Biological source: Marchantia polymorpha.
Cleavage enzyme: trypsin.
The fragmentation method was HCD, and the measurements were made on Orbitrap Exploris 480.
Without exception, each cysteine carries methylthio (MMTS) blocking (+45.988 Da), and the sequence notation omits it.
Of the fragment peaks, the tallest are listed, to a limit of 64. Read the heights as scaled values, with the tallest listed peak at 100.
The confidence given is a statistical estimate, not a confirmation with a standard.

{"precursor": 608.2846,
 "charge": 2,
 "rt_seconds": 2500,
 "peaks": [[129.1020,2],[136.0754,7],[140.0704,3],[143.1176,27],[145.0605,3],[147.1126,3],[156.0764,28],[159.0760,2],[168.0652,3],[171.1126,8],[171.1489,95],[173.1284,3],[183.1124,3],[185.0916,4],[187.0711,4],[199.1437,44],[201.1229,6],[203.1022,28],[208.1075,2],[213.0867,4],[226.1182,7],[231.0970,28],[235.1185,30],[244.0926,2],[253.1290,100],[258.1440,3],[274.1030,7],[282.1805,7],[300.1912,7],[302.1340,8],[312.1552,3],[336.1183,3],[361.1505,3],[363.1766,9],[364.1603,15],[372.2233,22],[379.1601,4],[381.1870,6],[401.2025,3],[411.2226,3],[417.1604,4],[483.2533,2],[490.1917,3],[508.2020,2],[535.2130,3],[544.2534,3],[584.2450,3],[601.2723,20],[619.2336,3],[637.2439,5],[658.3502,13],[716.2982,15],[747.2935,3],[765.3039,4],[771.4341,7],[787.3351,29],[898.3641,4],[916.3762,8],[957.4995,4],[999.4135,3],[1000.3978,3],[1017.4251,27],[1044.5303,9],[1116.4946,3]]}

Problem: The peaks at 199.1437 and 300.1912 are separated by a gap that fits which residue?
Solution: The gap comes to 101.0475. The residue that fits is threonine (T), residue mass 101.0477.

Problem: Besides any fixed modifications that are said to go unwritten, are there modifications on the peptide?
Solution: No modification to report.

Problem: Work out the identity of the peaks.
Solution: {"y1 +H": 156.0764, "y2 +P": 253.1290, "y3 +Q": 381.1870, "y4 +Y": 544.2534, "y5 +G": 601.2723, "y6 +D": 716.2982, "y7 +A": 787.3351, "y8 +E": 916.3762, "y9 +T": 1017.4251, "y10 +V": 1116.4946, "b2 +VV": 199.1437, "b3 +T": 300.1912, "y2-H2O": 235.1185, "y3-H2O": 363.1766, "y3-NH3": 364.1603, "y5-NH3": 584.2450, "y8-H2O": 898.3641, "y9-H2O": 999.4135, "y9-NH3": 1000.3978, "b3-H2O": 282.1805, "b4-H2O": 411.2226, "a2": 171.1489, "internal-AD-CO": 159.0760, "internal-VT-CO": 173.1284, "internal-VT-H2O": 183.1124, "internal-AD": 187.0711, "internal-VT": 201.1229, "internal-TE-CO": 203.1022, "internal-TE-H2O": 213.0867, "internal-QP": 226.1182, "internal-TE": 231.0970, "internal-ADG": 244.0926, "internal-TEA": 302.1340, "internal-DGY": 336.1183, "internal-VTEA": 401.2025, "internal-TEAD": 417.1604, "Y immonium": 136.0754}

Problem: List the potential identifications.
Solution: VVTEADGYQPH (0.99)